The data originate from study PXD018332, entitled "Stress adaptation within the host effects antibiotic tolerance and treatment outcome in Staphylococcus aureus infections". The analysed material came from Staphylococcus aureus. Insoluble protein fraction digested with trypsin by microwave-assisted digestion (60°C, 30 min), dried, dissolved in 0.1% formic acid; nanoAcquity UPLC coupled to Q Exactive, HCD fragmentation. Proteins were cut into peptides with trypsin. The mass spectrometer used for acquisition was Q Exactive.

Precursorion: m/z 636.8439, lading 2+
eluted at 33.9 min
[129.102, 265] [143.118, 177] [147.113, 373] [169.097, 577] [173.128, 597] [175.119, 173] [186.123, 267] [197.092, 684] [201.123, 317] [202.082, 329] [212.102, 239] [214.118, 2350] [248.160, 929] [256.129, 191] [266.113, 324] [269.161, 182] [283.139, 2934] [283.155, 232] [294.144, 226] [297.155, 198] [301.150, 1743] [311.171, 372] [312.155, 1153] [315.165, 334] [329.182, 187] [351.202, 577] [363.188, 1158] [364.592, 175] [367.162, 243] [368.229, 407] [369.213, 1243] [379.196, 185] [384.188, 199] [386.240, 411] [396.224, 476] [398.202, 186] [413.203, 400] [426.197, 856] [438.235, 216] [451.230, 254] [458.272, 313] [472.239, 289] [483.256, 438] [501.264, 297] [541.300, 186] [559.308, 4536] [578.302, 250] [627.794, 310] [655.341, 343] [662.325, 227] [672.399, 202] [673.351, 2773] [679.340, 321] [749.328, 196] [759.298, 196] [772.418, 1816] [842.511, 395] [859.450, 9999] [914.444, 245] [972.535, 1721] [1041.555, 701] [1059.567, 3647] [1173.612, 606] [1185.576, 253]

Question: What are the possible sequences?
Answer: VNSISVNPVDTK (99%)

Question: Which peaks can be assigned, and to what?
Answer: 859.450 = y8, 559.308 = y5, 1059.567 = y10, 283.139 = b3-18, 673.351 = y6, 214.118 = b2, 772.418 = y7, 301.150 = b3, 972.535 = y9, 363.188 = y3, 312.155 = internal-PVD, 248.160 = y2, 426.197 = internal-NPVD, 1041.555 = y10-18, 197.092 = b2-17, 1173.612 = y11, 173.128 = internal-SI-28, 396.224 = b4-18, 483.256 = b5-18, 413.203 = internal-PVDT, 147.113 = y1, 311.171 = internal-VNP, 655.341 = y6-18, 315.165 = internal-NSI, 202.082 = internal-NS, 201.123 = internal-SI, 501.264 = b5, 186.123 = a2, 129.102 = y1-18, 578.302 = y11-18^2, 212.102 = internal-NP, 297.155 = internal-NSI-18, 398.202 = internal-SVNP, 541.300 = y5-18

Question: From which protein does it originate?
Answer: Zinc-type alcohol dehydrogenase-like protein SAV2186 (SAV2186, P63475), residues 37 to 48.

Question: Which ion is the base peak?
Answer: You are looking at y8 at m/z 859.450, which corresponds to the last 8 residues (SVNPVDTK), charge 1+.

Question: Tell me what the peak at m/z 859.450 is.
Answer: The m/z 859.450 peak is y8, meaning the last 8 residues (SVNPVDTK), charge 1+.

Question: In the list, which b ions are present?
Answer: b2, b3 and b5.